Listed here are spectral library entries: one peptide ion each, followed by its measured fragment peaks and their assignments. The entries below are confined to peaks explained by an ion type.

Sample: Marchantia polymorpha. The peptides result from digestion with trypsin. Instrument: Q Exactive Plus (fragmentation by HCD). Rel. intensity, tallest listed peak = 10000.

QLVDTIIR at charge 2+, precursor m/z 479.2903
101.071 | 1061 a1
112.087 | 563 imm(R-NH3)
158.093 | 862 y1-NH3
175.118 | 4741 y1
185.164 | 989 internal LV-CO
187.107 | 878 internal VD-CO
197.129 | 3762 internal TI-H2O
213.158 | 688 internal LV
214.155 | 2983 a2
215.104 | 1227 internal VD
215.139 | 964 internal TI
224.139 | 3157 b2-H2O
225.123 | 859 b2-NH3
242.149 | 1154 b2
288.202 | 2103 y2
323.209 | 1084 b3-H2O
401.284 | 1353 y3
438.231 | 727 b4-H2O
470.284 | 9644 p-H2O 2+
502.334 | 5894 y4
599.345 | 773 y5-H2O
617.361 | 10000 y5
716.429 | 8975 y6
829.506 | 1196 y7
Confidence: 99%

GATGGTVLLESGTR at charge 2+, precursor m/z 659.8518
101.071 | 1227 a2
102.056 | 502 imm(E)
129.066 | 1211 b2
159.076 | 571 internal TG
175.119 | 1327 y1
185.165 | 643 internal VL-CO
198.087 | 533 internal TGG-H2O
212.102 | 1120 b3-H2O
213.160 | 589 internal VL
216.098 | 787 internal TGG
230.113 | 1293 b3
269.124 | 1262 b4-H2O
317.145 | 497 internal TGGT
326.144 | 905 b5-H2O
333.188 | 973 y3
420.219 | 2974 y4
427.193 | 1627 b6-H2O
445.203 | 538 b6
526.261 | 1929 b7-H2O
536.289 | 462 y11-H2O 2+
549.262 | 4368 y5
586.816 | 1296 y12-H2O 2+
639.346 | 663 b8-H2O
650.844 | 863 p-H2O 2+
662.345 | 6152 y6
775.429 | 10000 y7
874.497 | 4756 y8
975.545 | 2258 y9
1032.567 | 2861 y10
1071.577 | 829 y11-H2O
1089.588 | 3979 y11
Confidence: 99%

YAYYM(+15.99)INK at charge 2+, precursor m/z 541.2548
129.103 | 1696 y1-H2O
130.086 | 869 y1-NH3
136.076 | 10000 imm(Y)
147.113 | 1169 y1
207.113 | 3469 a2
235.107 | 1667 b2
261.156 | 554 y2
374.241 | 391 y3
521.274 | 730 y4
620.338 | 528 y5-CH4SO
684.336 | 765 y5
847.397 | 1412 y6
854.434 | 704 y7-CH4SO
918.433 | 814 y7
Confidence: 99%

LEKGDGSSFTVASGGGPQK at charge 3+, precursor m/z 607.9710
101.071 | 591 imm(Q)
120.081 | 5898 imm(F)
129.102 | 2365 y1-H2O
130.086 | 479 y1-NH3
143.117 | 881 internal VA-CO
147.112 | 964 y1
171.112 | 653 internal VA
173.128 | 1614 internal TV-CO
201.123 | 1637 internal TV
215.138 | 838 a2
216.097 | 6118 internal ASG
221.128 | 368 internal FT-CO
226.119 | 978 internal PQ
231.112 | 510 internal FT-H2O
243.133 | 661 b2
249.124 | 356 internal FT
258.143 | 443 y2-NH3
372.222 | 1312 y3
429.245 | 744 y4
486.266 | 1175 y5
502.736 | 2423 b10-H2O 2+
511.742 | 1066 b10 2+
552.272 | 744 b11-H2O 2+
630.318 | 7988 y7
683.350 | 1219 y8-H2O
687.325 | 404 b7
701.355 | 10000 y8
774.366 | 1072 b8
800.423 | 2998 y9
901.471 | 1638 y10
903.420 | 431 b9-H2O
921.429 | 1102 b9
1004.467 | 2488 b10-H2O
1022.475 | 1082 b10
Confidence: 99%

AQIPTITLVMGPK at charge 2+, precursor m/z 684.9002
104.053 | 469 imm(M)
129.102 | 553 y1-H2O
130.086 | 276 y1-NH3
147.113 | 621 y1
171.112 | 417 internal PT-CO
172.108 | 237 a2
181.097 | 252 internal PT-H2O
183.076 | 1675 b2-NH3
187.144 | 142 internal TI-CO
199.107 | 495 internal PT
200.103 | 10000 b2
215.139 | 170 internal TI
226.155 | 188 y2-H2O
244.165 | 1273 y2
294.181 | 394 internal IPT-H2O
301.187 | 381 y3
312.192 | 241 internal IPT
313.186 | 751 b3
413.238 | 160 internal PTIT
432.227 | 719 y4
471.274 | 121 y9-H2O 2+
519.802 | 136 y10-H2O 2+
526.324 | 274 internal PTITL
528.809 | 1559 y10 2+
531.294 | 371 y5
585.349 | 175 y11 2+
625.394 | 255 internal PTITLV
644.376 | 326 y6
745.426 | 898 y7
858.513 | 676 y8
959.558 | 602 y9
1038.602 | 124 y10-H2O
1056.610 | 5635 y10
1169.698 | 533 y11
Confidence: 99%